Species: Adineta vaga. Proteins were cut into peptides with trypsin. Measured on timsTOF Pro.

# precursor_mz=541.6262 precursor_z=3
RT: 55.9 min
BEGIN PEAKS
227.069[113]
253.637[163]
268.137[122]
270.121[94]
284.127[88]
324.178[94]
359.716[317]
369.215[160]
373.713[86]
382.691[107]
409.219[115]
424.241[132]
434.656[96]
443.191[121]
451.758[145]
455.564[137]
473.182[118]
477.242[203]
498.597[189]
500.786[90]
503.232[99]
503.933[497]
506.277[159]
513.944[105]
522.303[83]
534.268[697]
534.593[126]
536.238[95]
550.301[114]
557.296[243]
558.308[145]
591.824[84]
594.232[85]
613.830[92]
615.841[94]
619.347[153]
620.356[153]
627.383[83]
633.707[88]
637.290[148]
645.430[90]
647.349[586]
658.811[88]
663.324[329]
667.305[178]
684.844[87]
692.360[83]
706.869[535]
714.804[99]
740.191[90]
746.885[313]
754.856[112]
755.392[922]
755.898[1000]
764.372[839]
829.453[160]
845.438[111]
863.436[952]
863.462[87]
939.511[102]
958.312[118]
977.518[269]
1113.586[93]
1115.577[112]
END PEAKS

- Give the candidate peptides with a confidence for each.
  LPGELHIVTWNTSR (almost certain)

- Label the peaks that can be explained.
  755.898 (y13^2+ isotope), 863.436 (y7), 755.392 (y13^2+), 764.372 (y6), 534.268 (int. PGELH), 647.349 (b6), 706.869 (y12^2+), 503.933 (y13^3+), 663.324 (y5), 746.885 (y13-17^2+), 557.296 (y9^2+), 477.242 (y4), 845.438 (y7-18), 382.691 (y6^2+), 324.178 (b6^2+), 1113.586 (y9), 613.830 (y10^2+), 284.127 (int. PGE)